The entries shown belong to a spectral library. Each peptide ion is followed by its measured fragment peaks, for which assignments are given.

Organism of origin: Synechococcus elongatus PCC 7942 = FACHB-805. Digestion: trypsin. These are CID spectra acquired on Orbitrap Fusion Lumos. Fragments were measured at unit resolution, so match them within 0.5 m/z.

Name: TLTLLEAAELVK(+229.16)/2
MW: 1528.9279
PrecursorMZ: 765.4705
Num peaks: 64
376.28 100 y1+
377.26 10 y1+ 13C
474.41 7
475.35 56 y2+
588.48 28 y3+
590.47 8
618.42 11
651.48 7
688.77 7
689.54 7
690.56 9
691.61 9
693.23 13
699.59 8
700.44 12 y4-NH3+
701.58 7
703.59 10
705.63 7
706.66 9
711.21 6
716.52 8
717.51 29 y4+
718.53 7 y4+ 13C
720.56 12
721.56 9
724.48 15 b7-H2O+
728.22 13
729.32 21
731.32 8
732.44 8
733.64 11
735.64 8
736.50 6
737.44 13
738.54 8
742.58 20 b7+
743.85 24
744.75 18
746.42 32
747.39 46
748.31 21
749.29 7
750.23 15
752.74 8
753.64 10
754.54 9
755.59 19
756.63 15
788.53 16 y5+
795.47 11 b8-H2O+
813.48 12 b8+
859.52 11 y6+
924.53 14 b9-H2O+
925.59 6 b9-H2O+ 13C
942.57 19 b9+
943.48 7 b9+ 13C
978.72 7
988.66 8 y7+
1037.58 13 b10-H2O+
1055.62 43 b10+
1056.63 15 b10+ 13C
1136.59 19 b11-H2O+
1154.62 81 b11+
1155.58 33 b11+ 13C
Assignment confidence: 0.99

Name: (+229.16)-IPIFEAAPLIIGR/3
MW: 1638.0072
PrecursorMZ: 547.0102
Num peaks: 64
230.20 5
232.15 3 y2+
277.13 3
329.23 4
334.89 26 y6++
345.27 7 y3+
350.69 2
370.42 4 y7++
376.34 25
377.39 4
389.32 2
391.28 2
415.22 14 b5++
415.93 7
433.29 4
442.28 11
450.94 100 b6++
451.90 6
458.37 9 y4+
459.39 2 y4+ 13C
472.44 2
473.64 4
486.45 85 b7++
487.37 8
489.54 2
490.60 2
491.52 2
503.43 3
510.39 2
511.44 5
512.30 2
514.47 3
515.61 3
518.38 2
519.49 2
528.37 12
529.37 18
530.41 6
533.39 2
534.71 6
535.52 3
537.77 3
538.50 5
553.53 5
571.43 4 y5+
583.31 3
647.85 8
648.64 7
668.54 71 y6+
669.53 28 y6+ 13C
670.47 4
700.55 3 b4+
704.71 9 b11++
705.53 2
710.11 4
739.55 8 y7+
740.55 4 y7+ 13C
741.67 3
742.71 2
810.63 4 y8+
829.58 3 b5+
900.65 3 b6+
971.69 10 b7+
972.72 5 b7+ 13C
Assignment confidence: 0.99

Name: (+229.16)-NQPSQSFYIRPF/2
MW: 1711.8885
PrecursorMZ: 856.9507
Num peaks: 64
316.29 5 a1+
344.24 25 b1+
361.30 14
400.42 6
401.33 7 y3-H2O+
402.44 6
419.34 8 y3+
444.35 18 a2+
472.33 46 b2+
473.44 7 b2+ 13C
500.72 5
528.44 10
529.36 17 y8++
641.52 8
642.50 24
656.51 6 b4+
695.49 6 y5+
711.92 9
712.57 9
717.44 5
726.11 100 b10++
726.90 17
740.72 5
741.56 26
742.60 8
743.49 13
744.58 5
758.66 10
775.40 10
783.72 36
784.53 29
785.58 6
826.27 9
828.69 6
838.57 6
839.61 16
840.68 5
842.43 6 y6+
843.51 5
847.36 42
848.34 47 prec-H2O++
849.18 27
871.58 9 b6+
929.53 13 y7+
930.63 5 y7+ 13C
1018.52 13 b7+
1019.66 7 b7+ 13C
1181.62 14 b8+
1182.62 9 b8+ 13C
1241.72 69 y10+
1242.72 42 y10+ 13C
1243.73 14
1294.74 13 b9+
1295.73 9 b9+ 13C
1352.79 5 y11-NH3+
1369.82 9 y11+
1370.84 8 y11+ 13C
1433.80 7 b10-NH3+
1484.81 5
1555.83 15
1556.86 18
1557.93 19
1558.91 15
1559.96 8
Assignment confidence: 0.99